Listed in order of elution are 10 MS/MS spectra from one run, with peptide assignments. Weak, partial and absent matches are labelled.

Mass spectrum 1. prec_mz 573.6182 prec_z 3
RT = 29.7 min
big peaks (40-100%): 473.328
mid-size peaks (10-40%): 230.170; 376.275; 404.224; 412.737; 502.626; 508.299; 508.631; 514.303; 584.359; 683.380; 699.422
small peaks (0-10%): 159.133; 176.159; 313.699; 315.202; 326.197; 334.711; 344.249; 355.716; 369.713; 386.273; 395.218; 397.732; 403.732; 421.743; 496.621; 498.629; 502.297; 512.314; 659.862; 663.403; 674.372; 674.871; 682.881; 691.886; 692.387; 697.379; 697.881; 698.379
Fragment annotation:
  376.275 y1
  473.328 y2
  699.422 y4
  386.273 b1
  584.359 y3-H2O
  512.314 b3-H3PO4
  334.711 b4-H3PO4++
  230.170 intact tag
Candidate sequences:
1) [TMT6plex]-RGS[Phospho]RSS[Phospho]PEPK[TMT6plex], 0.60
2) [TMT6plex]-RGS[Phospho]RS[Phospho]SPEPK[TMT6plex], 0.25
3) [TMT6plex]-RGSRS[Phospho]S[Phospho]PEPK[TMT6plex], 0.10
The peaks do not settle the modification site.
Protein: Serine/arginine repetitive matrix protein 2 (SRRM2, Q9UQ35) | Species: Homo sapiens

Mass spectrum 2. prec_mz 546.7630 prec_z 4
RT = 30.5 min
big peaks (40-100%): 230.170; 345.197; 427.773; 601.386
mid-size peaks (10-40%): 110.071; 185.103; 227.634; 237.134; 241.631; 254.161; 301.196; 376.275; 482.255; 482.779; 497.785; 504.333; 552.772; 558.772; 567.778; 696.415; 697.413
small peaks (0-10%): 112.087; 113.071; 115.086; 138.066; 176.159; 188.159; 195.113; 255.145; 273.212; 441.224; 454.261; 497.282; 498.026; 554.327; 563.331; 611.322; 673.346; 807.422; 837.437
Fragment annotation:
  376.275 y1
  504.333 y2
  601.386 y3
  301.196 y3++
  427.773 y5++
  345.197 b1
  482.255 b2
  241.631 b2++
  554.327 y8-H3PO4++
  441.224 b6-H3PO4++
  454.261 a2
  254.161 internal-RP
  110.071 H immonium
  112.087 R-NH3 immonium
  230.170 intact tag
Candidate sequences:
1) [TMT6plex]-DHS[Phospho]SSRPSS[Phospho]PRPQK[TMT6plex], 0.35
2) [TMT6plex]-DHSS[Phospho]SRPSS[Phospho]PRPQK[TMT6plex], 0.30
3) [TMT6plex]-DHSSS[Phospho]RPSS[Phospho]PRPQK[TMT6plex], 0.25
The peaks do not settle the modification site.
Protein: BTB/POZ domain-containing protein 10 (BTBD10, Q9BSF8) | Species: Homo sapiens

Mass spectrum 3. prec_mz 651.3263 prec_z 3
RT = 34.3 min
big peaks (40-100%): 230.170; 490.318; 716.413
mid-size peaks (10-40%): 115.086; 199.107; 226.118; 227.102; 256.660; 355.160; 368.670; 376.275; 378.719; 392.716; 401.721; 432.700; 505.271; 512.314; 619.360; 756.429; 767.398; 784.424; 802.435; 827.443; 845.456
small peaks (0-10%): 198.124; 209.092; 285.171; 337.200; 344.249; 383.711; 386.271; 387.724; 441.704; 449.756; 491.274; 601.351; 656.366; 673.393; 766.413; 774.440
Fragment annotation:
  376.275 y1
  490.318 y2
  619.360 y3
  716.413 y4
  845.456 y5
  386.271 b1
  441.704 b6++
  601.351 y3-H2O
  827.443 y5-H2O
  512.314 b3-H3PO4
  256.660 b3-H3PO4++
  285.171 b4-H3PO4++
  656.366 b5-H3PO4
  368.670 b5-H2O++
  784.424 b6-H3PO4
  392.716 b6-H3PO4++
  432.700 b6-H2O++
  505.271 b8-H3PO4++
  198.124 internal-QP-CO
  199.107 internal-EP-CO
  209.092 internal-EP-H2O
  226.118 internal-QP
  227.102 internal-EP
  355.160 internal-PQE
  230.170 intact tag
Candidate sequences:
1) [TMT6plex]-RGS[Phospho]GSQPQEPENK[TMT6plex], 0.98
Formula: C72[13C]8H133N22[15N]2O30P | Monoisotopic mass: 1950.9566 Da | Protein: Nuclear autoantigen Sp-100 (SP100, P23497) | Species: Homo sapiens | Residues the ladder does not order: G2-Q6, P7-Q8

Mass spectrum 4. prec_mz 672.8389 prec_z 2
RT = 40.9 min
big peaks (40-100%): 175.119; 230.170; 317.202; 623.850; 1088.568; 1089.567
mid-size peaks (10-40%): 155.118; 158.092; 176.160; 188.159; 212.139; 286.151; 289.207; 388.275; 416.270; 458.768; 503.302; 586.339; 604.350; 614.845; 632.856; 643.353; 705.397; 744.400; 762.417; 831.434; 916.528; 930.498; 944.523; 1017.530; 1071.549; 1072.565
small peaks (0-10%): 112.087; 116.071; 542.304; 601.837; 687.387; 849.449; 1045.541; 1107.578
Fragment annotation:
  175.119 y1
  317.202 b1
  416.270 b2
  503.302 b3
  604.350 b4
  705.397 b5
  762.417 b6
  158.092 y1-NH3
  286.151 y2-NH3
  542.304 y5-H3PO4
  643.353 y6-H3PO4
  930.498 y9-H3PO4
  586.339 b4-H2O
  687.387 b5-H2O
  831.434 b7-H3PO4
  944.523 b8-H3PO4
  289.207 a1
  388.275 a2
  623.850 prec-H3PO4++
  112.087 R-NH3 immonium
  230.170 intact tag
Candidate sequences:
1) [TMT6plex]-SVSTTGS[Phospho]LQR, 0.99
Formula: C49[13C]4H95N15[15N]O22P | Monoisotopic mass: 1343.6649 Da | Protein: CLIP-associating protein 1 (CLASP1, Q7Z460) | Species: Homo sapiens | Residues the ladder does not order: S7-Q9

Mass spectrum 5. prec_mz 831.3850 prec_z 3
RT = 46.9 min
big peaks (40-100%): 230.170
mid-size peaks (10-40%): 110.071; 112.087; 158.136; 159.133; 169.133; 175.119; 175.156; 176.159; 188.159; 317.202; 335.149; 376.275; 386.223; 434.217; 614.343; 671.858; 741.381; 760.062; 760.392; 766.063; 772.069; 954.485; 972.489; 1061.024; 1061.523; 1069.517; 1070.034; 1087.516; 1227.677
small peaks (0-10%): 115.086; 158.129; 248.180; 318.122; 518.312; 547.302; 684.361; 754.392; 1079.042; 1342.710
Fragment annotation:
  175.119 y1
  335.149 y2
  434.217 y3
  547.302 y4
  684.361 y5
  741.381 y6
  1227.677 y8
  614.343 y8++
  1342.710 y9
  671.858 y9++
  317.202 b1
  318.122 y2-NH3
  386.223 b2-H3PO4
  110.071 H immonium
  112.087 R-NH3 immonium
  230.170 intact tag
Candidate sequences:
1) [TMT6plex]-SS[Phospho]RS[Phospho]VEDDK[TMT6plex]EGHLVC[Carbamidomethyl]R, 0.95
Formula: C90[13C]8H166N28[15N]2O39P2S | Monoisotopic mass: 2491.1333 Da | Protein: Dual specificity protein kinase CLK3 (CLK3, P49761) | Species: Homo sapiens | Residues the ladder does not order: S2-D7, K9-E10

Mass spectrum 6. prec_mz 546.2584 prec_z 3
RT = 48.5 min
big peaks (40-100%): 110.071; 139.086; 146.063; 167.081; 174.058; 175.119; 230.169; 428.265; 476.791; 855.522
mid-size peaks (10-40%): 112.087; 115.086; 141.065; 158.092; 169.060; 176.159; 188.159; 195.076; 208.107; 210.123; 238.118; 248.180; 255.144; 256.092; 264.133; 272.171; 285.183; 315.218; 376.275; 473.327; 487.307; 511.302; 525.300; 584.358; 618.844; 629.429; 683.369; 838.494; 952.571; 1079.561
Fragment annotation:
  175.119 y1
  272.171 y2
  629.429 y3
  315.218 y3++
  855.522 y5
  428.265 y5++
  952.571 y6
  476.791 y6++
  174.058 b1
  158.092 y1-NH3
  255.144 y2-NH3
  838.494 y5-NH3
  511.302 y7-H3PO4++
  618.844 y10-H3PO4++
  683.369 y11-H3PO4++
  146.063 a1
  487.307 internal-EK[TMT6plex]
  584.358 internal-PEK[TMT6plex]
  112.087 R-NH3 immonium
  230.169 intact tag
Candidate sequences:
1) [Acetyl]-MEGSAS[Phospho]PPEK[TMT6plex]PR, 0.95
Formula: C63[13C]4H111N17[15N]O25PS | Monoisotopic mass: 1635.7531 Da | Protein: Proton-coupled folate transporter (SLC46A1, Q96NT5) | Species: Homo sapiens | Residues the ladder does not order: E2-S6, P8-E9

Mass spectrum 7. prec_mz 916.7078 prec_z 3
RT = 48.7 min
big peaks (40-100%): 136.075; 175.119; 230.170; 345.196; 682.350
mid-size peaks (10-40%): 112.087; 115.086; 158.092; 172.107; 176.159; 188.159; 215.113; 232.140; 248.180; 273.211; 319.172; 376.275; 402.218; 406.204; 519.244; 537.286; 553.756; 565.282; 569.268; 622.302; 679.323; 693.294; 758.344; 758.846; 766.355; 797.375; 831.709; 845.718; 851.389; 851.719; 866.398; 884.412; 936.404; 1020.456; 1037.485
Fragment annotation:
  175.119 y1
  232.140 y2
  319.172 y3
  406.204 y4
  569.268 y5
  682.350 y6
  797.375 y7
  884.412 y8
  345.196 b1
  402.218 b2
  565.282 b3
  622.302 b4
  679.323 b5
  766.355 b6
  1037.485 b8
  519.244 b8++
  158.092 y1-NH3
  215.113 y2-NH3
  866.398 y8-H2O
  1020.456 b8-NH3
  553.756 b9-H3PO4++
  537.286 a3
  112.087 R-NH3 immonium
  136.075 Y immonium
  230.170 intact tag
Candidate sequences:
1) [TMT6plex]-DGYGGSRDS[Phospho]YSSS[Phospho]RSDLYSSGR, 0.20
2) [TMT6plex]-DGYGGSRDS[Phospho]YSS[Phospho]SRSDLYSSGR, 0.20
3) [TMT6plex]-DGYGGSRDS[Phospho]YSSSRS[Phospho]DLYSSGR, 0.15
4) [TMT6plex]-DGYGGSRDS[Phospho]YS[Phospho]SSRSDLYSSGR, 0.15
5) something unlisted, 0.30
The peaks do not settle the modification site.

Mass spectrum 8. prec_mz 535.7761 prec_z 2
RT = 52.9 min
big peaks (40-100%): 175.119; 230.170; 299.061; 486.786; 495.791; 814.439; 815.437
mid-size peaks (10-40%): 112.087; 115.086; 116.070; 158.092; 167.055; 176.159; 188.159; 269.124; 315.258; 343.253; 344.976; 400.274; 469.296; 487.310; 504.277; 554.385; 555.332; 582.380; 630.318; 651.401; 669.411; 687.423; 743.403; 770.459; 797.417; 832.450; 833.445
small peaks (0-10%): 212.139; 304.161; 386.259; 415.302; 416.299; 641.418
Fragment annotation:
  175.119 y1
  304.161 y2
  504.277 y4
  343.253 b1
  400.274 b2
  158.092 y1-NH3
  630.318 y6-H3PO4
  469.296 b3-H3PO4
  582.380 b4-H3PO4
  669.411 b5-H3PO4
  315.258 a1
  486.786 prec-H3PO4++
  112.087 R-NH3 immonium
  230.170 intact tag
Candidate sequences:
1) [TMT6plex]-LGS[Phospho]LSER, 0.95
Formula: C39[13C]4H77N11[15N]O17P | Monoisotopic mass: 1069.5372 Da | Protein: Perilipin-3 (PLIN3, O60664) | Species: Homo sapiens | Residues the ladder does not order: L4-S5

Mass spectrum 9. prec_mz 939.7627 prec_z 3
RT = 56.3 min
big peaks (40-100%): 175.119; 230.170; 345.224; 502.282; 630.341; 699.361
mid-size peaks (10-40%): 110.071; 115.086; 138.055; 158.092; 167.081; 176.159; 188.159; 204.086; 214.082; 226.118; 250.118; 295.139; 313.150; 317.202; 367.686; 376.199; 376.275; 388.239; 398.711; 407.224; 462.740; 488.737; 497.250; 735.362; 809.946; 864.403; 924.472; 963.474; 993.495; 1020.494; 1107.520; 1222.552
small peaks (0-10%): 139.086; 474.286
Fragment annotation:
  175.119 y1
  345.224 y3
  735.362 y7
  864.403 y8
  963.474 y9
  1020.494 y10
  1107.520 y11
  1222.552 y12
  317.202 b1
  388.239 b2
  502.282 b3
  630.341 b4
  158.092 y1-NH3
  699.361 b5-H3PO4
  924.472 b7-H3PO4
  474.286 a3
  226.118 internal-PQ
  295.139 internal-PQS-H2O
  313.150 internal-PQS
  230.170 intact tag
Candidate sequences:
1) [TMT6plex]-SANQS[Phospho]PQSVGSSGVDSGVESTSDGLR, 0.99
Formula: C106[13C]4H183N33[15N]O50P | Monoisotopic mass: 2816.2664 Da | Protein: Phosphatidate phosphatase LPIN1 (LPIN1, Q14693) | Species: Homo sapiens | Residues the ladder does not order: S5-V14, S20-D23, G24-L25

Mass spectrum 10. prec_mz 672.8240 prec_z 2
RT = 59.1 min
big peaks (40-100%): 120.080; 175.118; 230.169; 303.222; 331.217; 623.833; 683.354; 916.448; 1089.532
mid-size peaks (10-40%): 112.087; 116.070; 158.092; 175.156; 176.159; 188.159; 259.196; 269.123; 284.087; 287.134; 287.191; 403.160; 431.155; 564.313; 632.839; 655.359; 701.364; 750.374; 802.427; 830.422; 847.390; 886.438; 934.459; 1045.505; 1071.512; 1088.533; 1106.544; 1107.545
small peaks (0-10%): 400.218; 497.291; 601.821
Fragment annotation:
  175.118 y1
  564.313 y4
  750.374 y6
  331.217 b1
  158.092 y1-NH3
  287.134 y2-NH3
  400.218 y3-NH3
  916.448 y8-H3PO4
  497.291 b3-H3PO4
  683.354 b5-H3PO4
  830.422 b6-H3PO4
  303.222 a1
  623.833 prec-H3PO4++
  112.087 R-NH3 immonium
  120.080 F immonium
  230.169 intact tag
Candidate sequences:
1) [TMT6plex]-TPS[Phospho]GEFLER, 0.95
Formula: C53[13C]4H91N13[15N]O21P | Monoisotopic mass: 1343.6325 Da | Protein: FAS-associated factor 1 (FAF1, Q9UNN5) | Species: Homo sapiens | Residues the ladder does not order: P2-S3, G4-E5, F6-E8

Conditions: Origin (species): Homo sapiens. Recorded for this sample: strain: KKU-100; material: biliary tract cancer cells; extract: IMAC phosphopeptide enrichment. Protease used: trypsin. Instrument used: Q Exactive.